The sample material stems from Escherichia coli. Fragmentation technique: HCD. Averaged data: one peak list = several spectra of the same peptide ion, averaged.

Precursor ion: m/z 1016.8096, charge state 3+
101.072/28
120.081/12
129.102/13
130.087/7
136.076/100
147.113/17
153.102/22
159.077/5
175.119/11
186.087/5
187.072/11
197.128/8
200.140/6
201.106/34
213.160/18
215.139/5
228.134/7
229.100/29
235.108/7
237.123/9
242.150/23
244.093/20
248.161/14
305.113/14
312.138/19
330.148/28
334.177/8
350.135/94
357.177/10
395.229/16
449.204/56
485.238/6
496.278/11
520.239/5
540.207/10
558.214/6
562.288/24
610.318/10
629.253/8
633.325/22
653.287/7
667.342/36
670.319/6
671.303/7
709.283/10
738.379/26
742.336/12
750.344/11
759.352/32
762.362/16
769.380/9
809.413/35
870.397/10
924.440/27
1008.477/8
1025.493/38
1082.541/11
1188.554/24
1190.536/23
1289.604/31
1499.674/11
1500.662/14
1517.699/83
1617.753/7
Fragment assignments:
imm. Y: 136.076
b3: 350.135
y14: 1517.699
b4: 449.204
y10: 1025.493
y6: 667.342
y8: 809.413
internal PM-CO: 201.106
y14^2+: 759.352
y12: 1289.604
internal PM: 229.100
imm. Q: 101.072
internal PMT: 330.148
y9: 924.440
y7: 738.379
y11: 1188.554
b5: 562.288
internal LQ: 242.150
b6: 633.325
internal QN(deam): 244.093
internal PMT-H2O: 312.138
internal VL: 213.160
y1: 147.113
b7: 762.362
y3: 395.229
y2: 248.161
y14-NH3: 1500.662
y1-H2O: 129.102
imm. F: 120.081
y14-H2O: 1499.674
y4: 496.278
y14-H2O^2+: 750.344
b2: 187.072
internal PMTYTD: 709.283
y5: 610.318
y6^2+: 334.177
internal VP: 197.128
internal QV: 228.134
internal AY: 235.108
y1-NH3: 130.087
internal QV-CO: 200.140
internal GQ: 186.087
a2: 159.077
Leading candidate: DAYVLAEGQN(deam)ELQVPMTYTDAAGNTFTK
Probability correct: 0.95
Alternative assignments: DAYVLAEGQNELQ(deam)VPMTYTDAAGNTFTK (0.05)
Molecular formula: C133H202N32O48S | Theoretical neutral mass: 3047.4070 Da | Matched intensity: 83% | Protein: Membrane protein insertase YidC (yidC, P25714) | Residues whose order the peaks leave open: D1-A2, G8-V14, P15-M16